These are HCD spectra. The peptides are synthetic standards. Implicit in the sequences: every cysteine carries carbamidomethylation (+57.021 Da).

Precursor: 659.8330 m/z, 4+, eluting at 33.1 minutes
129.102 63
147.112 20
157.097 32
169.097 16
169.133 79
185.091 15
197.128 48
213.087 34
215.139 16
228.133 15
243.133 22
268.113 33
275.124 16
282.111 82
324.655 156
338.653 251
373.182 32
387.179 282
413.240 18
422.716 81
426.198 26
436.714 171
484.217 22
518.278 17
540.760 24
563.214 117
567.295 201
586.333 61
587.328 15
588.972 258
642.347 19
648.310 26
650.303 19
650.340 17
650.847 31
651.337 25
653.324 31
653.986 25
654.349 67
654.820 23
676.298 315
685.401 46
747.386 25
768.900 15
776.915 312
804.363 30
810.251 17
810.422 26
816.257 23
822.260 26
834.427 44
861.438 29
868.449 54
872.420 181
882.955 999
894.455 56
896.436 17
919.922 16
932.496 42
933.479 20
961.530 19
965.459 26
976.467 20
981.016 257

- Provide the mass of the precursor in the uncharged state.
  2635.303 Da [(m/z − 1.00728) × 4].

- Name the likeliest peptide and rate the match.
  #1 HHCQIPVPDPATHGQYIVSVQPR (confidence 0.99)

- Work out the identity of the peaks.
  169.097 internal PA
169.133 internal PV-CO
185.091 internal PD-CO
197.128 internal PV
213.087 internal PD
228.133 internal VQ
275.124 b2
282.111 b4 2+
338.653 b5 2+
387.179 b6 2+
436.714 b7 2+
518.278 y14 3+
563.214 b4
586.333 y5
588.972 y16 3+
642.347 y11 2+
654.349 y18 3+
676.298 b5
685.401 y6
776.915 y14 2+
834.427 y15 2+
872.420 b7
882.955 y16 2+
919.922 b16 2+
932.496 y17 2+
976.467 b17 2+
981.016 y18 2+